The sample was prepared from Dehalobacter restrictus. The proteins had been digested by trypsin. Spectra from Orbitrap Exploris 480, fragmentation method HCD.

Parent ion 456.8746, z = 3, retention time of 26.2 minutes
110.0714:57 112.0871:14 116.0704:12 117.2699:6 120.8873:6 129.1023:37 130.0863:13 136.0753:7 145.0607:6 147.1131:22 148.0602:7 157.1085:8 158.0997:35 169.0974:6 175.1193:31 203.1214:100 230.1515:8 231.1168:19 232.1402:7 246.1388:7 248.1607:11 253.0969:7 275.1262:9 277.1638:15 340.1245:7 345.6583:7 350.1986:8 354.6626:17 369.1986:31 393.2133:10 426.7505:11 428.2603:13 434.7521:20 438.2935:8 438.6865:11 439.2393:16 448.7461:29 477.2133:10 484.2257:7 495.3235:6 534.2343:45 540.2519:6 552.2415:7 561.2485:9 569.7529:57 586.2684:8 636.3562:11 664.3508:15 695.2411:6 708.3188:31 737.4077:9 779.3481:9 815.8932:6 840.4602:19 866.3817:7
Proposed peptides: {"MVAGGSSAHSDHGR": "99%"}
Mods: none
Elemental formula: C53H85N21O20S
Precursor error: +1.4 ppm
From protein: Carbon monoxide dehydrogenase (cooS, A0A857DFC1)
Taxon: Dehalobacter restrictus
Measured neutral mass: 1367.602 Da
Order not fixed by the main ion series: M1-V2, H9-S10
Fragment annotation: H immonium = 110.0714, R-NH3 immonium = 112.0871, internal-GS = 145.0607, y1-H2O = 157.1085, y1 = 175.1193, a2 = 203.1214, b2 = 231.1168, y2 = 232.1402, internal-HSD = 340.1245, y6-H2O^2 = 345.6583, y6^2 = 354.6626, y3 = 369.1986, y9^2 = 477.2133, y4 = 484.2257, y11^2 = 534.2343, y12^2 = 569.7529, y6 = 708.3188, y7 = 779.3481, y8 = 866.3817